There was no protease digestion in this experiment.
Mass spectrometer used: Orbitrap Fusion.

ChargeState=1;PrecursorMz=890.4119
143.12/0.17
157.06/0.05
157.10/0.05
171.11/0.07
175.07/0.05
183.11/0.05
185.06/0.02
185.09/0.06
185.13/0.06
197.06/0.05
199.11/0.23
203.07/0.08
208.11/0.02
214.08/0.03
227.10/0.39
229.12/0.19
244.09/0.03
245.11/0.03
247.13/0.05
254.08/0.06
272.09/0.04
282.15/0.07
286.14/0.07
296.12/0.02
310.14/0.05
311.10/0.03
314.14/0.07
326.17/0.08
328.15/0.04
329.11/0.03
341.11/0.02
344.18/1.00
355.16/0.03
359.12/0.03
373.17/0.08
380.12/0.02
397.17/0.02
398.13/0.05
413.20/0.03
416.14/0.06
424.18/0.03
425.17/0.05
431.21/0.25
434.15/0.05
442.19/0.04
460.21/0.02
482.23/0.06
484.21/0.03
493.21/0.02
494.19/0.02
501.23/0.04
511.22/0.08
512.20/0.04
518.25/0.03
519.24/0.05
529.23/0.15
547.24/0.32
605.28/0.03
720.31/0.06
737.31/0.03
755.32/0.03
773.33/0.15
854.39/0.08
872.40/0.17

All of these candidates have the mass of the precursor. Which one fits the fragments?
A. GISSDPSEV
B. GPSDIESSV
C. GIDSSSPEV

Best fit: C

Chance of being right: 0.99
Ions assigned: 143.12 = a2 | 157.06 = internal-SS-H2O | 157.10 = internal-SP-CO | 171.11 = b2 | 175.07 = internal-SS | 185.06 = internal-DS-H2O | 185.09 = internal-SP | 199.11 = internal-PE-CO | 203.07 = internal-DS | 227.10 = internal-PE | 229.12 = y2-H2O | 247.13 = y2 | 286.14 = b3 | 296.12 = internal-SPE-H2O | 314.14 = internal-SPE | 326.17 = y3-H2O | 344.18 = y3 | 355.16 = b4-H2O | 373.17 = b4 | 431.21 = y4 | 442.19 = b5-H2O | 460.21 = b5 | 518.25 = y5 | 519.24 = a6 | 529.23 = b6-H2O | 547.24 = b6 | 605.28 = y6 | 720.31 = y7 | 755.32 = b8-H2O | 773.33 = b8 | 872.40 = precursor-H2O